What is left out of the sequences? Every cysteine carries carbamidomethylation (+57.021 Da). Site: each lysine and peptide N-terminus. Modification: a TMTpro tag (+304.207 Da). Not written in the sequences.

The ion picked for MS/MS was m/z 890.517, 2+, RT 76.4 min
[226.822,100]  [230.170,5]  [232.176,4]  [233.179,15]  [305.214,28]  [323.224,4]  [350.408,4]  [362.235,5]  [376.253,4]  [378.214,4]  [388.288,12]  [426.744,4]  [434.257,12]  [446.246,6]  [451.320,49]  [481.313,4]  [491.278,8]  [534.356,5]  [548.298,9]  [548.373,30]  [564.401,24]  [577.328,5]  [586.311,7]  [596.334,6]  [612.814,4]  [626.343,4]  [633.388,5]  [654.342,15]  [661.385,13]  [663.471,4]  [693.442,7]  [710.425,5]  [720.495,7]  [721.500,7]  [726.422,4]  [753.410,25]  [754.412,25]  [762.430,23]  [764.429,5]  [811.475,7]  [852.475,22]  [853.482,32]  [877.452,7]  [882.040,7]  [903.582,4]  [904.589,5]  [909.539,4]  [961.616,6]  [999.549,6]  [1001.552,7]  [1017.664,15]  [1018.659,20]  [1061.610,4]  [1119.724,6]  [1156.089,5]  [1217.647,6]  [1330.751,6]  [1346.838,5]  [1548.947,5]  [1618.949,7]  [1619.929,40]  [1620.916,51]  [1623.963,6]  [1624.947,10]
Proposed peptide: GTGGWGGPLELK
Confidence: 0.90
Formula: C69[13C]14H132N16[15N]4O22
Theoretical neutral mass: 1779.0176 Da
Bonds covered: 6 of 11
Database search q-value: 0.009
Order not fixed by the main ion series: T2-G4, W5-G7, P8-L9
Fragment assignments: 305.21 = intact tag, 362.24 = b1, 451.32 = y1, 564.40 = y2, 577.33 = b4, 693.44 = y3, 877.45 = b7, 903.58 = y5
Probable second peptide in the scan: EGGLTPSLGVLK, 2+, precursor 890.05. Ions: 491.28 = b2, 548.30 = b3, 661.39 = b4, 663.47 = y3, 720.50 = y4, 762.43 = b5, 1017.66 = y7

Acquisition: Enzyme: trypsin. The instrument in this experiment was Orbitrap Fusion Lumos.